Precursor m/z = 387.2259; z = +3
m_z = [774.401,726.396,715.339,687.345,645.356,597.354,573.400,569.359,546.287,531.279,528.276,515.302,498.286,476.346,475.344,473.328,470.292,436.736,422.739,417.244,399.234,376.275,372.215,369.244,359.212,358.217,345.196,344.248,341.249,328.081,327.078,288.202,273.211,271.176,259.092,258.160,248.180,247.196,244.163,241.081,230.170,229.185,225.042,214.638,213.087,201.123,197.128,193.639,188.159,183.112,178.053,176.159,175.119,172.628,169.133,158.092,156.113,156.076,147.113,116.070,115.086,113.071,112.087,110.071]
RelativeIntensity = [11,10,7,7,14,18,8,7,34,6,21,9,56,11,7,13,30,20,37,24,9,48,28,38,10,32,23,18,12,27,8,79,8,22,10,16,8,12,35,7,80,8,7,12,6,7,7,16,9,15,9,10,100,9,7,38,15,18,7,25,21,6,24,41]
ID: (tmt)-REVEELR (0.80); (tmt)-REVEEIR (0.20)
Leucine and isoleucine cannot be told apart here.
Neutral mass: 1158.656 Da
Matched peaks (top candidate): 175.12 y1, 230.17 tag ion, 288.20 y2, 498.29 b2-NH3, 158.09 y1-NH3, 546.29 y4, 372.22 b4++, 112.09 imm R-NH3, 417.24 y3, 271.18 y2-NH3, 528.28 y4-H2O, 436.74 b5++, 597.35 b3-NH3, 258.16 b2++, 193.64 b1++, 645.36 y5, 774.40 y6, 726.40 b4-NH3, 399.23 y3-H2O

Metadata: Organism: Homo sapiens. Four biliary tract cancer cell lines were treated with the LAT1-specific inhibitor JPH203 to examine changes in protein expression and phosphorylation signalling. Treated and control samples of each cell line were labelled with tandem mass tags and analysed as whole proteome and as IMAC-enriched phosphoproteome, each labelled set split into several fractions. Experimental condition: strain: KKU-100; material: biliary tract cancer cells; extract: whole proteome. The protease used was trypsin. Spectra from Q Exactive.